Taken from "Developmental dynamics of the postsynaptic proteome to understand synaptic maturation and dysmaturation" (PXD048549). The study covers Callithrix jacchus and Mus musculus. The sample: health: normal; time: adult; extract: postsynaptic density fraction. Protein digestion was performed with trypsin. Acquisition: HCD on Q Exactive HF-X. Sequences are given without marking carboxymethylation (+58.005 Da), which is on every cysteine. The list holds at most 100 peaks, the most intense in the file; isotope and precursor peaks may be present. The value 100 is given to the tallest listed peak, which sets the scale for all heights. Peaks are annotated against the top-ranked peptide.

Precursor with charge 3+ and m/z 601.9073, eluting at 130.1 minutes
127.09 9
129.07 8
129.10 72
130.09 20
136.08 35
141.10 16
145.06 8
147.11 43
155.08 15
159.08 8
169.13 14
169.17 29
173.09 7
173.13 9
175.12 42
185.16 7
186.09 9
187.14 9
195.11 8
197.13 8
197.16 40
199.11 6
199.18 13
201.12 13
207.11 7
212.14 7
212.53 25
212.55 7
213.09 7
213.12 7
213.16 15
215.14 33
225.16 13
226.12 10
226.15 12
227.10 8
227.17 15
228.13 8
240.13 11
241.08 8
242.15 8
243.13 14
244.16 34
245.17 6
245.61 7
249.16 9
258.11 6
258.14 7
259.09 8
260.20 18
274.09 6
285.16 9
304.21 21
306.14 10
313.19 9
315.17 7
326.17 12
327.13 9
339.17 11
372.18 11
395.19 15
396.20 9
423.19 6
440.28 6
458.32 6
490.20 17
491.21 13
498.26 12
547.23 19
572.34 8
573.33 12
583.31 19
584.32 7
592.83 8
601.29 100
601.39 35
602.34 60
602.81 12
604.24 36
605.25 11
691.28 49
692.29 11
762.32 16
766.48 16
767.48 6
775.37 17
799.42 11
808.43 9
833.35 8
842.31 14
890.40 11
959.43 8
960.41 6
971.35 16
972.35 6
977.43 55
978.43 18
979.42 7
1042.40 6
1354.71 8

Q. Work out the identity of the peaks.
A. y1 at 175.12, y4 at 490.20, y4^2 at 245.61, y5 at 547.23, y6 at 604.24, y7 at 691.28, y8 at 762.32, y9 at 833.35, b2 at 155.08, b4 at 327.13, b9 at 842.31, b10 at 971.35, b11 at 1042.40, a2 at 127.09, y7 13C at 692.29, b10 13C at 972.35

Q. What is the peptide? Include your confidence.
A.
- GPGDGAEEEEAASGGPGCR [0.99]

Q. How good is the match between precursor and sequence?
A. Computed m/z 601.9077, giving -0.7 ppm error.

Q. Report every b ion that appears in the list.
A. b2, b4, b9, b10 and b11.

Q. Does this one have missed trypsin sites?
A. There are none.

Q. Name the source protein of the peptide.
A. Cell cycle exit and neuronal differentiation 1 (CEND1, F6RVN1, Callithrix jacchus), residues 91 to 109.